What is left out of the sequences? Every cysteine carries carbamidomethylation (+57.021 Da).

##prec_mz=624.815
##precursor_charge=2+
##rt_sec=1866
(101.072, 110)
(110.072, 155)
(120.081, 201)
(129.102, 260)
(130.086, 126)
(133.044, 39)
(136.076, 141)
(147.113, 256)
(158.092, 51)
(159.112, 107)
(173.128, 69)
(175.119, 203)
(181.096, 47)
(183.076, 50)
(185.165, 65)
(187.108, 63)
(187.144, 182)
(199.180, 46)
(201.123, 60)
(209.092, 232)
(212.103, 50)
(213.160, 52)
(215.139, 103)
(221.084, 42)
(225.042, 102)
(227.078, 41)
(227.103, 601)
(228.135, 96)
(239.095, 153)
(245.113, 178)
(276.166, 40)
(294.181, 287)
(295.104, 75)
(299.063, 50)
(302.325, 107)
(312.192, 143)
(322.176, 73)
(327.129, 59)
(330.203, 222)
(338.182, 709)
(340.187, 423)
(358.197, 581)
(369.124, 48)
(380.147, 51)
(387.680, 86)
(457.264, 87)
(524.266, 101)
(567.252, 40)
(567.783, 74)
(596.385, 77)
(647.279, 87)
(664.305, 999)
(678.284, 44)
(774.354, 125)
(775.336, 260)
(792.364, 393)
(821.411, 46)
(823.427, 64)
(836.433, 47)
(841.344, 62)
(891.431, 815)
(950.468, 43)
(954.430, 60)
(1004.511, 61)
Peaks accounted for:
101.07 → Q immonium
136.08 → Y immonium
158.09 → y1-NH3
175.12 → y1
185.17 → internal IV-CO
187.14 → internal TI-CO
212.10 → internal PN
213.16 → internal IV
215.14 → internal TI
227.10 → b2-H2O
228.14 → internal VQ
245.11 → b2
327.13 → internal PND
330.20 → a3
338.18 → y2
340.19 → b3-H2O
358.20 → b3
387.68 → y6-H2O(2+)
457.26 → b4
567.25 → y4
647.28 → y5-NH3
664.31 → y5
774.35 → y6-H2O
775.34 → y6-NH3
792.36 → y6
891.43 → y7
1004.51 → y8
Top hit: [Acetyl]-TTIVQPNDYR
Posterior probability: 0.99
Next best: none found
Elemental formula: C54H85N15O19
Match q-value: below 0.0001
Order taken from the database: T1-T2, N7-D8

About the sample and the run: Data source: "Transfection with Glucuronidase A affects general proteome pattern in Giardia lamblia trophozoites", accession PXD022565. The sample is from Giardia duodenalis assemblage B. Sample details: strain: WBC6; material: trophozoites; genotype: wild type (untransfected); medium: modified TYI-S-33. The protein sample was treated with trypsin for digestion. Instrument: Q Exactive HF (fragmentation by HCD).